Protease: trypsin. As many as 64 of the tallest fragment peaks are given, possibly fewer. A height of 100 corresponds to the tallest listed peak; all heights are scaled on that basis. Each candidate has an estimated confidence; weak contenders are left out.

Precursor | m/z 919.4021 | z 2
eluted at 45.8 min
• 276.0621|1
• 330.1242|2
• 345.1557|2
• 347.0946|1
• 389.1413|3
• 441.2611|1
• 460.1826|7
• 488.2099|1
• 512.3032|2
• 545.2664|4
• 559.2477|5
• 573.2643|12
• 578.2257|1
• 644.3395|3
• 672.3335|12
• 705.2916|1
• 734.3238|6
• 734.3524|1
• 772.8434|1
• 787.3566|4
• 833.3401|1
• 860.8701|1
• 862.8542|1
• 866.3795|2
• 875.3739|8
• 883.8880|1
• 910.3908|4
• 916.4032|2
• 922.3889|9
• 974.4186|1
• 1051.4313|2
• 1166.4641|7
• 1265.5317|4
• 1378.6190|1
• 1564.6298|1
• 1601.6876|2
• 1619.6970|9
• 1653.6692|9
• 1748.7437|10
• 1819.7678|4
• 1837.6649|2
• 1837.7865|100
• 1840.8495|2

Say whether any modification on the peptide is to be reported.
Yes. The peptide carries the following: carbamidomethylation on C3.

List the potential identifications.
IAC[Carbamidomethyl]DLVDEGMRTEEEA
Reliability: 99%

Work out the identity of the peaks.
276.06 int C[Carbamidomethyl]D; 330.12 y3-H2O; 345.16 b3; 460.18 b4; 573.26 b5; 578.23 y5; 644.34 a6; 672.33 b6; 734.32 y6; 787.36 b7; 862.85 y15²⁺; 910.39 p-H2O²⁺; 916.40 b8; 922.39 y8; 1051.43 y9; 1166.46 y10; 1265.53 y11; 1378.62 y12; 1601.69 b14-H2O; 1619.70 b14; 1653.67 y14; 1748.74 b15; 1837.79 p

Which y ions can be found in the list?
y5, y6, y8, y9, y10, y11, y12, y14 and y15.

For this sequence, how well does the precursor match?
We calculate m/z 919.4008, so the error is +1.5 ppm.